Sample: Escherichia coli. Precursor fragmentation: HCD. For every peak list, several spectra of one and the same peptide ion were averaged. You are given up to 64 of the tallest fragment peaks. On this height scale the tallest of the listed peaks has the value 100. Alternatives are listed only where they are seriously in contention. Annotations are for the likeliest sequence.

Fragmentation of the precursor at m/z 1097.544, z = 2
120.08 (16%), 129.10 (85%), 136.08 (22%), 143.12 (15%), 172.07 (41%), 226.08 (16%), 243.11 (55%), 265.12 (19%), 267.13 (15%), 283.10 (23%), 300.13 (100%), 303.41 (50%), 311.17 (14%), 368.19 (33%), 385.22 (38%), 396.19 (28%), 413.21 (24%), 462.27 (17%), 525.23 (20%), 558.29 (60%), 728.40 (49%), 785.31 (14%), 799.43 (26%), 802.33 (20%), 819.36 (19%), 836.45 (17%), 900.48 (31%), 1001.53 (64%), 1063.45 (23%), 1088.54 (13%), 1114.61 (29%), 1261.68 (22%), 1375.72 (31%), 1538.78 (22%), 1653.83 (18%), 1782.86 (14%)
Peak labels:
mz,ion
267.13,y_2
558.29,y_4
728.40,y_6
799.43,y_7
900.48,y_8
1001.53,y_9
1114.61,y_10
1261.68,y_11
1375.72,y_12
1538.78,y_13
172.07,b_2
243.11,b_3
300.13,b_4
413.21,b_5
819.36,b_8
226.08,b_3-17
283.10,b_4-17
396.19,b_5-17
525.23,b_6-17
802.33,b_8-17
1063.45,b_10-17
385.22,a_5
1088.54,precursor-18^2+
265.12,int YT
462.27,int GLKY
120.08,imm. F
136.08,imm. Y
Proposed sequence: NGAGIENYNFITTAGLKYTF - high, 99%
Mods: none
Matched intensity: 77%
Bond coverage: 14 of 19